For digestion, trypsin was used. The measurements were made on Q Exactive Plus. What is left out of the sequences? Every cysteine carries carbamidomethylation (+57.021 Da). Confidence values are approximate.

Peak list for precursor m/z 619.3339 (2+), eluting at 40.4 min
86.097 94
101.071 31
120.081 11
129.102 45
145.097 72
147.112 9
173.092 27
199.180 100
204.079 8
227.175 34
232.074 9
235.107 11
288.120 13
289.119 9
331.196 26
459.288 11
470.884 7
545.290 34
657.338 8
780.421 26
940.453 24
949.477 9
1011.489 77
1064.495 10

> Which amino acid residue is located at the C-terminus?
Lysine [K].

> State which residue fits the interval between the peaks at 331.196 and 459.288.
The separation is 128.092, consistent with lysine (K) at residue mass 128.095.

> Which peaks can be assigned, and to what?
imm. L/I 86.097 | y1-H2O 129.102 | y1 147.112 | a2 199.180 | int AC-CO 204.079 | b2 227.175 | int AC 232.074 | y3 331.196 | y4 459.288 | y7 780.421 | y8 940.453 | y9 1011.489

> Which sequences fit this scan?
1. IIACASYKPSK [0.99]

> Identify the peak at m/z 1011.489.
The m/z 1011.489 peak is y9, meaning the last 9 residues (ACASYKPSK), charge 1+.